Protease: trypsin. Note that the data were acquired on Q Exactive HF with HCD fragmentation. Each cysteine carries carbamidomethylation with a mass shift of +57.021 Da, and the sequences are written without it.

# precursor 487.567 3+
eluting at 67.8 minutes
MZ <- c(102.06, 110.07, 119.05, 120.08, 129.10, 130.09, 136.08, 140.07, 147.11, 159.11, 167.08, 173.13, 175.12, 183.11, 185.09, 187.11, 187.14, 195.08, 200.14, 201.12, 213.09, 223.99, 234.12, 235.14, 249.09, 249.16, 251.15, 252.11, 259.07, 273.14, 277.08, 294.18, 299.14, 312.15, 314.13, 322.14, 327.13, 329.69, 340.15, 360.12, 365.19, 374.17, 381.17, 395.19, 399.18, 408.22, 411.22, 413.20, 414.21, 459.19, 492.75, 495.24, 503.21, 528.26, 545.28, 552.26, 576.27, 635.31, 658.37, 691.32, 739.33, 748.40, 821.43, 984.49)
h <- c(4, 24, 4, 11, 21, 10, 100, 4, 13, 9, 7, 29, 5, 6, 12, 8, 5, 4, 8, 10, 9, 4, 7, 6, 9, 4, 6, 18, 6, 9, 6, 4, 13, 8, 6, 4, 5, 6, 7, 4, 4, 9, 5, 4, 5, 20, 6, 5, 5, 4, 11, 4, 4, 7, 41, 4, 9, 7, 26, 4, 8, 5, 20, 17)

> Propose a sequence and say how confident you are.
1. M(ox)ETVYYIHNFK - almost certain, 99%

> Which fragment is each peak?
147.11 = y(1); 294.18 = y(2); 408.22 = y(3); 545.28 = y(4); 273.14 = y(4)^2; 658.37 = y(5); 329.69 = y(5)^2; 821.43 = y(6); 411.22 = y(6)^2; 984.49 = y(7); 492.75 = y(7)^2; 277.08 = b(2); 129.10 = y(1)-H2O; 130.09 = y(1)-NH3; 528.26 = y(4)-NH3; 213.09 = b(2)-CH4SO; 259.07 = b(2)-H2O; 314.13 = b(3)-CH4SO; 360.12 = b(3)-H2O; 413.20 = b(4)-CH4SO; 459.19 = b(4)-H2O; 576.27 = b(5)-CH4SO; 739.33 = b(6)-CH4SO; 249.09 = a(2); 173.13 = int. TV-CO; 183.11 = int. TV-H2O; 201.12 = int. TV; 251.15 = int. IH; 252.11 = int. HN; 299.14 = int. YY-CO; 327.13 = int. YY; 365.19 = int. IHN; 399.18 = int. HNF; 414.21 = int. YIH; 102.06 = imm E; 110.07 = imm H; 120.08 = imm F; 136.08 = imm Y

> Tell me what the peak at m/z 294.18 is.
Peak m/z 294.18 -> y(2): the last 2 residues (FK), charge 1+.

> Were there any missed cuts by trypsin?
No.

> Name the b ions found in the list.
b2.